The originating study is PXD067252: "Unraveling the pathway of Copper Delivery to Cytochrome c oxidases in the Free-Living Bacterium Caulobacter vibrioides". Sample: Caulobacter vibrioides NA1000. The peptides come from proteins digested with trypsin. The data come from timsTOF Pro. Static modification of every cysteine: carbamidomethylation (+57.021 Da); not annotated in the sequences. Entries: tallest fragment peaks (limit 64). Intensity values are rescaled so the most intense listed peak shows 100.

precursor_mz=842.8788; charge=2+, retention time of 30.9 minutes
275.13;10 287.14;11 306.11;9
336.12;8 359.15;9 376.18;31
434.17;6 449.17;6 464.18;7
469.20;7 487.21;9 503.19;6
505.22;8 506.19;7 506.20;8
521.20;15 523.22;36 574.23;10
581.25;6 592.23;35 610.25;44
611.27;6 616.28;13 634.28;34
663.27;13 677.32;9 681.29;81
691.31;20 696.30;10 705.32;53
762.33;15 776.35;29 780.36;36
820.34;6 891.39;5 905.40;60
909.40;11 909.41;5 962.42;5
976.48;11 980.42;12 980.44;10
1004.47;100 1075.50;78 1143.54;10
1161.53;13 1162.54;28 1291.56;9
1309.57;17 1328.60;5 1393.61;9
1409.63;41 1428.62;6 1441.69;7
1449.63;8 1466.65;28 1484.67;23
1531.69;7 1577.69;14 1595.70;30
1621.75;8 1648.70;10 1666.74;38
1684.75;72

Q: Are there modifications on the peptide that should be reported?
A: Yes, it carries oxidation on M12.

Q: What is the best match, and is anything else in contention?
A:
1. KQDDFAAEVASM(+15.99)TGQA (prob. 0.99)

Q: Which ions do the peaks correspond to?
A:
275.13 → y3
287.14 → internal-TGQ
306.11 → internal-ASM(+15.99)
336.12 → internal-SM(+15.99)T
359.15 → y4-17
376.18 → y4
434.17 → internal-M(+15.99)TGQ
449.17 → internal-DDFA
469.20 → b4-18
487.21 → b4
506.19 → y5-17
523.22 → y5
592.23 → y6-18
610.25 → y6
634.28 → b5
663.27 → y7-18
677.32 → a6
681.29 → y7
705.32 → b6
776.35 → b7
780.36 → y8
891.39 → y9-18
905.40 → b8
909.40 → y9
962.42 → y10-18
976.48 → a9
980.44 → y10
1004.47 → b9
1075.50 → b10
1162.54 → b11
1291.56 → b12-18
1309.57 → b12
1393.61 → b13-17
1449.63 → b14-18
1577.69 → b15-18
1595.70 → b15
1684.75 → precursor

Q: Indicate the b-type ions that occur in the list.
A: b4, b5, b6, b7, b8, b9, b10, b11, b12 and b15.

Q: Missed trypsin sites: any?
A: 1 found, after K1.

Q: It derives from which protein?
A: Elongation factor Ts (tsf, B8GWS2), residues 297 to 312.